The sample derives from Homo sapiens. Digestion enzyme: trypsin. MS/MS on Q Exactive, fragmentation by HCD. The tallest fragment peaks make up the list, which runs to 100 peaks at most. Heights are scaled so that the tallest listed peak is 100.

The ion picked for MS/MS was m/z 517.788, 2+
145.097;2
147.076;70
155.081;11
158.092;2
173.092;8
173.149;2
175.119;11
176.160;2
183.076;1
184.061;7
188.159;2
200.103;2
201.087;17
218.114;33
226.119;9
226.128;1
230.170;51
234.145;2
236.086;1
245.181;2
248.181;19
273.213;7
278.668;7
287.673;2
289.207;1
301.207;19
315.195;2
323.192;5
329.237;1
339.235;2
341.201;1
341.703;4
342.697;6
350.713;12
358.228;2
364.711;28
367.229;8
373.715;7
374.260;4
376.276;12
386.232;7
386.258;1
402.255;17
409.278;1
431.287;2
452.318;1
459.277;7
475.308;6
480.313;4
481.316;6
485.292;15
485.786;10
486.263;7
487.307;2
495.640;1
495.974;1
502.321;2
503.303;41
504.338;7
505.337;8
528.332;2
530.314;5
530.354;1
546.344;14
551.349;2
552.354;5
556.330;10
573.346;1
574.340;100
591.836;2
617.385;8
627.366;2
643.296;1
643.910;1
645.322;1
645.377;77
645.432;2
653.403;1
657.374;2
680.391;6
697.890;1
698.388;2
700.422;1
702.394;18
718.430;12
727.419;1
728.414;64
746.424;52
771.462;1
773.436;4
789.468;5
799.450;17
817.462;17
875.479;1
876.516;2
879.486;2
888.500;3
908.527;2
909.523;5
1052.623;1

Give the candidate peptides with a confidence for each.
- [TMT6plex]-ATTAATAAQ (0.99)

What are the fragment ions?
  145.10 internal-TA-CO
  147.08 y1
  155.08 internal-TA-H2O
  173.09 internal-TA
  200.10 y2-H2O
  201.09 y2-NH3
  218.11 y2
  230.17 whole tag
  273.21 a1
  301.21 b1
  374.26 a2
  402.26 b2
  475.31 a3
  485.29 b3-H2O
  503.30 b3
  546.34 a4
  556.33 b4-H2O
  574.34 b4
  617.39 a5
  627.37 b5-H2O
  645.38 b5
  718.43 a6
  728.41 b6-H2O
  746.42 b6
  789.47 a7
  799.45 b7-H2O
  817.46 b7
  888.50 b8

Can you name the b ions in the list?
b1, b2, b3, b4, b5, b6, b7 and b8.